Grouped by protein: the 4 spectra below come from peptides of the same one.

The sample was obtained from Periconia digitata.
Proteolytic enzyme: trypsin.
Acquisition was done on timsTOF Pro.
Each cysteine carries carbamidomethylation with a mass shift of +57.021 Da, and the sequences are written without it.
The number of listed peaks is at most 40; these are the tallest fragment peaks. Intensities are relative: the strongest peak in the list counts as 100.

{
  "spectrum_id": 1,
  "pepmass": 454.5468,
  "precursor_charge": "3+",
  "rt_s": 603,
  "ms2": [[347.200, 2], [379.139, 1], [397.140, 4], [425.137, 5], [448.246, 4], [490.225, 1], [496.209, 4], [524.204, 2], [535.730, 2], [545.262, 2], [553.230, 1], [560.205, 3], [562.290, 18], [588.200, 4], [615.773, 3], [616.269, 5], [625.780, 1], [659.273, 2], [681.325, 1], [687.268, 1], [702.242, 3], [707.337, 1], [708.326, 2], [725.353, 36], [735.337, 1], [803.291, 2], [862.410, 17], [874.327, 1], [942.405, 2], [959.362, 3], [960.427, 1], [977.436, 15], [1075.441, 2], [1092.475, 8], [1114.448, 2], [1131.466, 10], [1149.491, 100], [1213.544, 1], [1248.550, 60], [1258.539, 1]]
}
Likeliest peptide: IVGDDHYNTATR
Estimated confidence: 99%
Marked peaks: y3 = 347.20, GDDH internal = 425.14, y4 = 448.25, y5-NH3 = 545.26, y5 = 562.29, y11-H2O++ = 615.77, y11-NH3++ = 616.27, prec++ = 681.33, y6-H2O = 707.34, y6-NH3 = 708.33, y6 = 725.35, y7 = 862.41, y8 = 977.44, y9-NH3 = 1075.44, y10-H2O = 1131.47, y10 = 1149.49, y11 = 1248.55

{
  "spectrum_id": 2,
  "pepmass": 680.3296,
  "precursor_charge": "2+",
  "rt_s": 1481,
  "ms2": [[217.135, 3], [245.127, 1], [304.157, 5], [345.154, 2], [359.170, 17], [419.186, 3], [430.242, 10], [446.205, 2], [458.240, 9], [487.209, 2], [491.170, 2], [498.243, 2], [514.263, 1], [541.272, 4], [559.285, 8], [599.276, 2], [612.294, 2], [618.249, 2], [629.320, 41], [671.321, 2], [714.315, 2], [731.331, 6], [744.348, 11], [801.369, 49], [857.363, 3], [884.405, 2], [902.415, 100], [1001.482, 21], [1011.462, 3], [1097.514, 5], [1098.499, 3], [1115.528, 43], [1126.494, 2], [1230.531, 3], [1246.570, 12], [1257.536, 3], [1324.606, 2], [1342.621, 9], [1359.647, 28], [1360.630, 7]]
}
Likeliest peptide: IMNVTGDPIDER
Estimated confidence: 99%
Marked peaks: a2 = 217.14, b2 = 245.13, y2 = 304.16, MNV internal = 345.15, b3 = 359.17, y3 = 419.19, a4 = 430.24, MNVT internal = 446.21, b4 = 458.24, y4-H2O = 514.26, b5-H2O = 541.27, b5 = 559.29, b6-NH3 = 599.28, y5-NH3 = 612.29, y5 = 629.32, prec-H2O++ = 671.32, b7-NH3 = 714.32, b7 = 731.33, y6 = 744.35, y7 = 801.37, y8-H2O = 884.41, y8 = 902.42, y9 = 1001.48, y10-H2O = 1097.51, y10-NH3 = 1098.50, y10 = 1115.53, y11 = 1246.57, prec = 1359.65

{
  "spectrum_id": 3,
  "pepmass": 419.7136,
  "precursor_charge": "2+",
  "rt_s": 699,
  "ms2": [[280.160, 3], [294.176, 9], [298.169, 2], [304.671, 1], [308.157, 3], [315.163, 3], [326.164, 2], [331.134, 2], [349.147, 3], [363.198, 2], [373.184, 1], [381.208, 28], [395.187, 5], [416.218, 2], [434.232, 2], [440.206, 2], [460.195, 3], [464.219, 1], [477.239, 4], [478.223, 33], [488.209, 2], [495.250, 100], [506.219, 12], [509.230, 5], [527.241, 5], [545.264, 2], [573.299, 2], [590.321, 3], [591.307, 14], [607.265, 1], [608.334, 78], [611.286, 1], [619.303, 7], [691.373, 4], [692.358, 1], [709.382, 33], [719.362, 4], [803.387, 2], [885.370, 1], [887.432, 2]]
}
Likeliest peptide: ETINSFK
Estimated confidence: 99%
Marked peaks: y2 = 294.18, y5++ = 304.67, INS internal = 315.16, b3-H2O = 326.16, NSF-H2O internal = 331.13, NSF internal = 349.15, y3-H2O = 363.20, y3 = 381.21, b4-H2O = 440.21, y4-H2O = 477.24, y4-NH3 = 478.22, y4 = 495.25, b5-H2O = 527.24, y5-H2O = 590.32, y5-NH3 = 591.31, y5 = 608.33, y6-H2O = 691.37, y6-NH3 = 692.36, y6 = 709.38

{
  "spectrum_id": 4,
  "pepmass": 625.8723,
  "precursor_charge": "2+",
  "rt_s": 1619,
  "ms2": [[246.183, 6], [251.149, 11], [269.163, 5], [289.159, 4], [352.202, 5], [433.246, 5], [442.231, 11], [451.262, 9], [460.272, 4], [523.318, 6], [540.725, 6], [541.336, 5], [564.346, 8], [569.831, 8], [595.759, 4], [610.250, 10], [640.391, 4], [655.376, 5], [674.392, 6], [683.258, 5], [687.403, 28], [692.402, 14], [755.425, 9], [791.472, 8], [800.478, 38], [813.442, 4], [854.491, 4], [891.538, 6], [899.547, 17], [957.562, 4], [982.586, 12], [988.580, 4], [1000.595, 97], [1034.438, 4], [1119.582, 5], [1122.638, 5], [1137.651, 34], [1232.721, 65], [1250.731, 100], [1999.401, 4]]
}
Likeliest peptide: IHTVIGAVVDVK
Estimated confidence: 99%
Marked peaks: b2 = 251.15, b4 = 451.26, y4 = 460.27, b5 = 564.35, b7-H2O = 674.39, y7 = 687.40, b7 = 692.40, b8 = 791.47, y8 = 800.48, y9 = 899.55, y10-H2O = 982.59, y10 = 1000.60, y11 = 1137.65, prec = 1250.73

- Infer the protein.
  ATP synthase subunit beta (PDIGIT_LOCUS4140, A0A9W4U8R2).

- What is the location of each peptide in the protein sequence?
  IHTVIGAVVDVK (49-60), IMNVTGDPIDER (131-142), IVGDDHYNTATR (398-409), ETINSFK (472-478).

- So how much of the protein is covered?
  8% of the protein: 43 of 516 residues.